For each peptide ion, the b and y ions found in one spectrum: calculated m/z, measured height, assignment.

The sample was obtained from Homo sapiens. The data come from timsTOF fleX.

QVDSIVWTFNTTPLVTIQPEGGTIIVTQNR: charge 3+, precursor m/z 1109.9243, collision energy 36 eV
417.220 32 "y(3)" | 518.268 100 "y(4)" | 543.277 38 "b(5)" | 642.346 44 "b(6)" | 642.849 62 "y(12)++"
706.878 89 "y(13)++" | 730.421 23 "y(6)" | 763.420 23 "y(14)++" | 813.944 49 "y(15)++" | 828.425 77 "b(7)"
843.505 10 "y(7)" | 863.478 77 "y(16)++" | 929.473 39 "b(8)" | 944.552 41 "y(8)" | 968.547 67 "y(18)++"
1001.574 94 "y(9)" | 1058.595 35 "y(10)" | 1076.541 66 "b(9)" | 1126.616 58 "y(21)++" | 1190.584 22 "b(10)"
1250.674 40 "y(23)++" | 1284.691 71 "y(12)" | 1291.632 34 "b(11)" | 1392.679 29 "b(12)" | 1393.248 70 "y(25)++"
1412.749 68 "y(13)" | 1626.881 53 "y(15)"

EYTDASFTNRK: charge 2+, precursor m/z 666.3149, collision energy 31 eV
518.305 57 "y(4)" | 580.225 89 "b(5)" | 665.373 52 "y(5)" | 752.405 58 "y(6)" | 814.325 95 "b(7)"
823.442 77 "y(7)" | 938.469 70 "y(8)" | 1029.416 100 "b(9)" | 1039.517 71 "y(9)"

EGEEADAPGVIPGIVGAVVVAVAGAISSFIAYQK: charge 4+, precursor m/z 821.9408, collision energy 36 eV
275.171 85 "y(2)" | 438.235 64 "y(3)" | 445.157 48 "b(4)" | 509.272 88 "y(4)" | 516.194 58 "b(5)"
622.356 48 "y(5)" | 628.338 49 "y(12)++" | 631.221 100 "b(6)" | 702.258 50 "b(7)" | 713.390 61 "y(14)++"
769.424 59 "y(6)" | 799.310 23 "b(8)" | 856.332 59 "b(9)" | 856.456 80 "y(7)" | 897.512 60 "y(18)++"
943.488 83 "y(8)" | 955.400 76 "b(10)" | 975.557 72 "y(20)++" | 1056.572 46 "y(9)" | 1068.484 26 "b(11)"
1109.136 31 "y(23)++" | 1127.609 50 "y(10)" | 1184.631 13 "y(11)" | 1222.559 60 "b(13)" | 1255.668 64 "y(12)"
1354.737 10 "y(13)" | 1425.774 21 "y(14)"

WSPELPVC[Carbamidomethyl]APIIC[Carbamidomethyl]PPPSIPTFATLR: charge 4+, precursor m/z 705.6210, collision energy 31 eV
274.119 51 "b(2)" | 389.251 44 "y(3)" | 403.232 99 "y(7)++" | 459.774 42 "y(8)++" | 460.288 38 "y(4)"
500.214 12 "b(4)" | 551.816 36 "y(10)++" | 600.343 56 "y(11)++" | 607.356 86 "y(5)" | 613.298 43 "b(5)"
648.869 93 "y(12)++" | 708.404 33 "y(6)" | 710.351 26 "b(6)" | 728.884 11 "y(13)++" | 785.427 40 "y(14)++"
805.457 100 "y(7)" | 809.419 45 "b(7)" | 890.495 39 "y(16)++" | 1005.573 40 "y(9)" | 1040.487 46 "b(9)"
1102.625 53 "y(10)" | 1137.540 43 "b(10)" | 1199.678 21 "y(11)" | 1250.624 29 "b(11)" | 1296.731 29 "y(12)"
1363.708 8 "b(12)" | 1569.846 56 "y(14)"

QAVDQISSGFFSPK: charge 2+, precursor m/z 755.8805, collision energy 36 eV
244.166 12 "y(2)" | 299.171 100 "b(3)" | 331.198 34 "y(3)" | 414.198 69 "b(4)" | 478.266 33 "y(4)"
542.257 24 "b(5)" | 625.334 15 "y(5)" | 655.341 26 "b(6)" | 682.356 34 "y(6)" | 769.388 59 "y(7)"
829.405 30 "b(8)" | 856.420 53 "y(8)" | 886.427 39 "b(9)" | 969.504 31 "y(9)" | 1033.495 24 "b(10)"
1097.563 52 "y(10)" | 1212.589 67 "y(11)" | 1267.595 18 "b(12)" | 1311.658 19 "y(12)" | 1382.695 12 "y(13)"

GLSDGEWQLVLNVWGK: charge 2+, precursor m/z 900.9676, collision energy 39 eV
373.172 47 "b(4)" | 390.214 56 "y(3)" | 489.282 15 "y(4)" | 559.236 86 "b(6)" | 603.325 58 "y(5)"
716.409 59 "y(6)" | 745.315 20 "b(7)" | 815.477 34 "y(7)" | 873.374 34 "b(8)" | 928.561 100 "y(8)"
986.458 28 "b(9)" | 1056.620 47 "y(9)" | 1085.526 25 "b(10)" | 1198.610 56 "b(11)" | 1242.699 22 "y(10)"
1312.653 10 "b(12)" | 1371.742 16 "y(11)" | 1411.722 24 "b(13)" | 1428.763 26 "y(12)" | 1543.790 16 "y(13)"
1597.801 16 "b(14)"

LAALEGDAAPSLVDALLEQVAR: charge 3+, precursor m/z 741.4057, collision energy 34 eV
473.283 46 "y(4)" | 555.314 100 "b(6)" | 602.326 96 "y(5)" | 670.341 99 "b(7)" | 715.410 77 "y(6)"
741.378 56 "b(8)" | 741.420 38 "y(14)++" | 812.415 73 "b(9)" | 828.494 54 "y(7)" | 899.531 29 "y(8)"
1014.558 64 "y(9)" | 1109.584 58 "b(12)"

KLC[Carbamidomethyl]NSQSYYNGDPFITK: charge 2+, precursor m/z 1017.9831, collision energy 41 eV
248.160 98 "y(2)" | 605.366 100 "y(5)" | 731.350 79 "b(6)" | 777.414 35 "y(7)" | 891.457 60 "y(8)"
981.446 75 "b(8)"

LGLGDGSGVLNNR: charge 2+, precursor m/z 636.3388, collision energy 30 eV
289.162 83 "y(2)" | 341.218 56 "b(4)" | 403.205 51 "y(3)" | 456.245 35 "b(5)" | 513.267 18 "b(6)"
516.289 53 "y(4)" | 672.379 100 "y(6)" | 756.389 60 "b(9)" | 759.411 50 "y(7)" | 816.432 34 "y(8)"
869.473 75 "b(10)" | 931.459 29 "y(9)" | 983.516 32 "b(11)" | 988.481 79 "y(10)" | 1101.565 62 "y(11)"
1158.586 60 "y(12)"

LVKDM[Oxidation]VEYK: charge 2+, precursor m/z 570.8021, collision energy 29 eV
310.176 100 "y(2)" | 800.349 38 "y(6)" | 831.428 98 "b(7)" | 928.444 22 "y(7)" | 1027.513 43 "y(8)"

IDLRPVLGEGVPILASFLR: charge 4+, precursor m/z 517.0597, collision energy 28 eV
347.716 53 "b(6)++" | 432.769 75 "b(8)++" | 435.271 33 "y(3)" | 458.784 67 "y(8)++" | 498.303 54 "b(4)"
522.303 8 "y(4)" | 525.801 53 "b(10)++" | 593.341 71 "y(5)" | 680.403 49 "b(13)++" | 694.425 100 "b(6)"
706.425 39 "y(6)" | 807.509 43 "b(7)" | 819.509 59 "y(7)" | 916.561 39 "y(8)" | 1050.594 44 "b(10)"
1149.663 24 "b(11)"

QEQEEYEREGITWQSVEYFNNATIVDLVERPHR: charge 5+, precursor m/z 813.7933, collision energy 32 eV
511.281 14 "y(8)++" | 565.332 30 "y(4)" | 611.255 38 "b(9)++" | 617.357 52 "y(10)++" | 639.765 100 "b(10)++"
644.252 29 "b(5)" | 667.881 53 "y(11)++" | 696.307 59 "b(11)++" | 703.399 73 "y(12)++" | 746.831 62 "b(12)++"
760.421 44 "y(13)++" | 817.442 54 "y(14)++" | 839.871 35 "b(13)++" | 890.976 62 "y(15)++" | 903.900 37 "b(14)++"
936.358 19 "b(7)" | 947.416 32 "b(15)++" | 972.508 36 "y(16)++" | 1021.554 36 "y(8)" | 1037.029 32 "y(17)++"
1061.472 38 "b(17)++" | 1086.563 60 "y(18)++" | 1130.079 55 "y(19)++" | 1143.003 49 "b(18)++" | 1216.537 13 "b(19)++"
1278.523 42 "b(10)"

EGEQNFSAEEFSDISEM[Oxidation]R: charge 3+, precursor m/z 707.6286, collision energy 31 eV
427.190 78 "y(7)++" | 451.197 81 "y(3)" | 538.229 100 "y(4)" | 565.245 23 "y(9)++" | 629.766 96 "y(10)++"
651.313 63 "y(5)" | 665.285 52 "y(11)++" | 708.801 100 "y(12)++" | 766.340 46 "y(6)" | 792.316 32 "b(7)"
853.372 43 "y(7)" | 863.353 53 "b(8)" | 992.396 56 "b(9)" | 1000.440 56 "y(8)" | 1121.438 83 "b(10)"

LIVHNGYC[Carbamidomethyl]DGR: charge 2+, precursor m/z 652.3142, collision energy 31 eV
347.167 81 "y(3)" | 577.346 88 "b(5)" | 670.261 100 "y(5)" | 727.283 68 "y(6)" | 841.326 82 "y(7)"
978.385 71 "y(8)" | 1077.453 55 "y(9)"